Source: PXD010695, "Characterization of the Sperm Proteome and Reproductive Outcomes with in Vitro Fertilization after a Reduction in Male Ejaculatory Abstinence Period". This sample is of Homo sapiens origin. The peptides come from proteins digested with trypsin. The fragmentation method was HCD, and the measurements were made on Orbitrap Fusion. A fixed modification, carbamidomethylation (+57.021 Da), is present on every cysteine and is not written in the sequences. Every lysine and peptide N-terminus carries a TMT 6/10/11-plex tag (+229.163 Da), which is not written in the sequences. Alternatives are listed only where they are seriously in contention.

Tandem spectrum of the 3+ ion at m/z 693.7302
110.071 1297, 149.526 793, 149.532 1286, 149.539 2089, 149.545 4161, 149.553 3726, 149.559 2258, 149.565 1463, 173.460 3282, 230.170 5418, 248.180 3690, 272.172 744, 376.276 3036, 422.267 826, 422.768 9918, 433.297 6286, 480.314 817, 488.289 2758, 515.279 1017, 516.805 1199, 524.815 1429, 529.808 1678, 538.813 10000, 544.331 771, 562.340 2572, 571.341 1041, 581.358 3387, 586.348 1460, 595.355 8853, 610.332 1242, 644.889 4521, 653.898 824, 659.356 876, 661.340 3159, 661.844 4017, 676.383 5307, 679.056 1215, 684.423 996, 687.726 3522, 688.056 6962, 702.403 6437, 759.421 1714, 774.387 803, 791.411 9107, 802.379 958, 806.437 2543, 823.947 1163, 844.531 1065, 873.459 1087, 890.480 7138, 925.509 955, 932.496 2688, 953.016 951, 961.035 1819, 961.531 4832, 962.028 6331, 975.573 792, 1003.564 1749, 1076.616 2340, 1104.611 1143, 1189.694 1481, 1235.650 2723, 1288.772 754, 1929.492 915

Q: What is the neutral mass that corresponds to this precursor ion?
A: Take the m/z, subtract 1.00728, multiply what remains by 3, and you get 2078.169 Da.

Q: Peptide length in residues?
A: Residues: 13.

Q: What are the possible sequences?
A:
1. AKADMTIVDNEGK, secure, 99%

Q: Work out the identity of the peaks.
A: b6(2+) (538.813), b4(2+) (422.768), y5 (791.411), b7(2+) (595.355), y6 (890.480), parent-NH3(3+) (688.056), b9(2+) (702.403), y2 (433.297), whole tag (230.170), y4 (676.383), b8(2+) (644.889), parent-H2O(3+) (687.726), y1 (376.276), b5(2+) (488.289), y9 (1235.650), y3 (562.340), b6 (1076.616), y7 (1003.564), b10(2+) (759.421), b6-H2O(2+) (529.808), b7 (1189.694), b7-H2O(2+) (586.348), b11(2+) (823.947), y8 (1104.611), y6-NH3 (873.459), b4 (844.531), y4-NH3 (659.356), y5-NH3 (774.387), b5 (975.573), y3-H2O (544.331), b8 (1288.772)

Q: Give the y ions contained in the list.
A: y1, y2, y3, y4, y5, y6, y7, y8 and y9.

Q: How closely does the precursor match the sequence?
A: The calculated m/z comes out at 693.7290, for an error of +1.8 ppm.

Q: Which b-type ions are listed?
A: b4, b5, b6, b7, b8, b9, b10 and b11.

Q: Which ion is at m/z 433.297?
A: The ion y2 accounts for m/z 433.297: the last 2 residues (GK), charge 1+.